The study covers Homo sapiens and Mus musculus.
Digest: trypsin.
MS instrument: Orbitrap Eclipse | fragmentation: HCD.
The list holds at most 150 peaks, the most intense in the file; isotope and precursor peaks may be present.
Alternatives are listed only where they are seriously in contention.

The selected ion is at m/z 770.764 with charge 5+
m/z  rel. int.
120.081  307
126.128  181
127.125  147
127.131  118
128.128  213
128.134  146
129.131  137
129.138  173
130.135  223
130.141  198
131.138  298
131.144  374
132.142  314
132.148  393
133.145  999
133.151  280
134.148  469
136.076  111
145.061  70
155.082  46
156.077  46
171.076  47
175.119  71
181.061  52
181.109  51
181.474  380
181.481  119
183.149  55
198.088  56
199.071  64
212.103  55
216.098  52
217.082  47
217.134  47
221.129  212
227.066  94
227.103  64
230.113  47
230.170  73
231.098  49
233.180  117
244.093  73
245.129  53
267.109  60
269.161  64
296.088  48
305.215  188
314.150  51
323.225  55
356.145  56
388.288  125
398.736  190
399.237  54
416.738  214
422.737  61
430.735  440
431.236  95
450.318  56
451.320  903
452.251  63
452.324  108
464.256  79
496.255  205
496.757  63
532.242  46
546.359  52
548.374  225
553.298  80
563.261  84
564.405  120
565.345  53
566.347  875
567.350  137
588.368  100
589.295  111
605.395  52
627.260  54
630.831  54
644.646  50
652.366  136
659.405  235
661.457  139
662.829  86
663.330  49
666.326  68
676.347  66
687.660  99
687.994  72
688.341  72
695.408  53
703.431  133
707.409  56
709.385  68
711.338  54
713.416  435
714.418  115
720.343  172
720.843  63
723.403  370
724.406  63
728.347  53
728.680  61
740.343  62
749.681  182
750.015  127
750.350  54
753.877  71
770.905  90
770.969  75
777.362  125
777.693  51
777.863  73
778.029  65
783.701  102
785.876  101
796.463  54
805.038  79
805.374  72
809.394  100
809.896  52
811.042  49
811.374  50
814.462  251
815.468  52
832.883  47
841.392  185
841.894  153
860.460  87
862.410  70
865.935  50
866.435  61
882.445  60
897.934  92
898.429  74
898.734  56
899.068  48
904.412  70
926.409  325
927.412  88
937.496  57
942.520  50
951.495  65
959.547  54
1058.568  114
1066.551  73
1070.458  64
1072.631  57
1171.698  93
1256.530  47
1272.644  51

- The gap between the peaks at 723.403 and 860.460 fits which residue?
  Between the peaks lies a gap of 137.057, matching histidine (H), for which the residue mass is 137.059.

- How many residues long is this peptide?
  28 residues in total.

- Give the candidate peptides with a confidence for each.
  [TMTpro]-M[Oxidation]TVAHMWFDNQIHEADTTEDQSGATFDK[TMTpro] - firm

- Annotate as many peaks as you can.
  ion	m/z
immonium F	120.081
tag reporter	126.128
tag reporter	127.125
tag reporter	127.131
tag reporter	128.128
tag reporter	128.134
tag reporter	129.131
tag reporter	129.138
tag reporter	130.135
tag reporter	130.141
tag reporter	131.138
tag reporter	131.144
tag reporter	132.142
tag reporter	132.148
tag reporter	133.145
tag reporter	133.151
tag reporter	134.148
internal SG	145.061
internal QS-H2O	198.088
internal DT-H2O	199.071
internal GAT-H2O	212.103
internal QS	216.098
internal DT	217.082
internal GAT	230.113
internal TE	231.098
internal DQ	244.093
internal HE	267.109
cleaved tag	305.215
b5 2+	430.735
b5 2+ iso1	431.236
y1	451.320
b1	452.251
y1 iso1	452.324
b6 2+	496.255
b6 2+ iso1	496.757
b2	553.298
y2	566.347
y2 iso1	567.350
b3-CH4SO	588.368
b7 2+	589.295
b13 3+	644.646
b3	652.366
b4-CH4SO	659.405
b8 2+	662.829
b8 2+ iso1	663.330
b14 3+	687.660
b14 3+ iso1	687.994
y3-H2O	695.408
b15 3+	711.338
y3	713.416
y3 iso1	714.418
b9 2+	720.343
b9 2+ iso1	720.843
b4	723.403
b4 iso1	724.406
b16 3+	749.681
b16 3+ iso1	750.015
b16 3+ iso2	750.350
b10 2+	777.362
b10 2+ iso1	777.863
b5-CH4SO	796.463
y4	814.462
y4 iso1	815.468
b11-NH3 2+	832.883
b11 2+	841.392
b11 2+ iso1	841.894
b5	860.460
b12 2+	897.934
b12 2+ iso1	898.429
y6	942.520
y9	1272.644

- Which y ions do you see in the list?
  y1, y2, y3, y4, y6 and y9.

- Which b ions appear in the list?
  b1, b2, b3, b4, b5, b6, b7, b8, b9, b10, b11, b12, b13, b14, b15 and b16.

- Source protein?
  Sodium/potassium-transporting ATPase subunit alpha-2 (ATP1A2, P50993, Homo sapiens), residues 384 to 411; the same sequence is also encoded elsewhere (other genes: 1).

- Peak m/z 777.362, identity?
  The peak at m/z 777.362 belongs to b10 2+, i.e. the first 10 residues (MTVAHMWFDN), charge 2+.